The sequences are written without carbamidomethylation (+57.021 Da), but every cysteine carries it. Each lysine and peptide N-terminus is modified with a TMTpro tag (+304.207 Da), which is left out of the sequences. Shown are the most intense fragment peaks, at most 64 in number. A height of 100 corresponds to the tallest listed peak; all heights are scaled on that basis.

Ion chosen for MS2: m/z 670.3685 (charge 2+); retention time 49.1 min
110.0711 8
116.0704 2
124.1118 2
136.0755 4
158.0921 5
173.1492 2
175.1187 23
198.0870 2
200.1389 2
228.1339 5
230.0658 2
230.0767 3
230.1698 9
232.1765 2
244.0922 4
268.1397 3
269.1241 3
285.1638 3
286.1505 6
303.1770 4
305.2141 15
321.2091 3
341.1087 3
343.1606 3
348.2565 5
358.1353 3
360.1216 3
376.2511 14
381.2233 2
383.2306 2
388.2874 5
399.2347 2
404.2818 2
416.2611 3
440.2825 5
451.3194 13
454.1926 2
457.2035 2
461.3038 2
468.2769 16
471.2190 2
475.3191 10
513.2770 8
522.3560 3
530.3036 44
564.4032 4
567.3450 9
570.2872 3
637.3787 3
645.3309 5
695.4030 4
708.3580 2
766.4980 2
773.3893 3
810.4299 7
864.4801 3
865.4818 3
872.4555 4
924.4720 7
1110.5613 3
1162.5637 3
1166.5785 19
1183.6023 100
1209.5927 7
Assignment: YVQDNLQR - high
PTMs: only the fixed ones; Calculated mass: 1338.7217 Da; Matched intensity: 40%; Backbone bonds with an ion: 7 of 7; Protein match: Methionine synthase reductase (Mtrr, Q8C1A3); Precursor neutral mass: 1338.722 Da; Residues whose order the peaks leave open: none
Peaks accounted for: 530.3036 (y4) | 175.1187 (y1) | 468.2769 (b1) | 305.2141 (intact tag) | 567.3450 (b2) | 513.2770 (y4-17) | 924.4720 (b5) | 810.4299 (b4) | 286.1505 (y2-17) | 158.0921 (y1-17) | 440.2825 (a1) | 645.3309 (y5) | 872.4555 (y7) | 136.0755 (imm(Y)) | 303.1770 (y2) | 695.4030 (b3) | 416.2611 (y3) | 343.1606 (int. VQD) | 773.3893 (y6) | 358.1353 (int. QDN) | 285.1638 (y2-18) | 471.2190 (int. QDNL) | 399.2347 (y3-17) | 457.2035 (int. VQDN)

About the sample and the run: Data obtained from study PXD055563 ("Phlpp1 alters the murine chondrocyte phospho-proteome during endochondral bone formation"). Material from Mus musculus was analysed. Sample conditions: material: chondrocytes; extract: total protein (unenriched); fraction: 10. Protease used: trypsin. Run on Orbitrap Fusion Lumos.